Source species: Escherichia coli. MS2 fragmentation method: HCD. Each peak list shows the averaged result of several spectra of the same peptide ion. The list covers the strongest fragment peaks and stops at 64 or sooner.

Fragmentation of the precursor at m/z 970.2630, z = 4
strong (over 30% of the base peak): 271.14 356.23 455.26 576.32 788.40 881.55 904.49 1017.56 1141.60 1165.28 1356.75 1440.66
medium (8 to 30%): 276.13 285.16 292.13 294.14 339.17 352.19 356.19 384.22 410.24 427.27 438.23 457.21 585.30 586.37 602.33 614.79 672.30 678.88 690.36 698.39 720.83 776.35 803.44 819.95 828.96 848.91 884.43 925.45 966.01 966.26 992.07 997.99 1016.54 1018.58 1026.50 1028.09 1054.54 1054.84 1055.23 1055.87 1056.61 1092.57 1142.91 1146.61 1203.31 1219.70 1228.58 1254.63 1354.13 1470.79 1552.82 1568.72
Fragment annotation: 576.32 [y5], 788.40 [y7], 925.45 [y8], 1026.50 [y9], 1228.58 [y11], 614.79 [y11^2], 672.30 [y12^2], 1440.66 [y13], 720.83 [y13^2], 1568.72 [y14], 848.91 [y15^2], 884.43 [y16^2], 1203.31 [y33^3], 271.14 [b3], 384.22 [b4], 455.26 [b5], 602.33 [b6], 1356.75 [b13], 678.88 [b13^2], 828.96 [b16^2], 1219.70 [b23^2], 776.35 [y14-17^2], 438.23 [b5-17], 585.30 [b6-17], 698.39 [b7-17], 819.95 [b16-18^2], 356.23 [a4], 427.27 [a5], 966.01 [precursor-17^4], 285.16 [int GNL], 356.19 [int GNLA], 966.26 [precursor-17^4 13C]
Possible peptides:
#1 VGNLAFLDVTGRIAQTLLN(+0.98)LAKQPDAMTHPDGMQIK (confidence 90%)
Elemental formula: C170H281N47O52S2 | Calculated mass: 3877.0230 Da | Intensity explained: 56% | Cleavages seen: 16 of 35 | Protein match: DNA-binding transcriptional dual regulator CRP (crp, P0ACJ8) | Residues: 132-167 | Taxon: Escherichia coli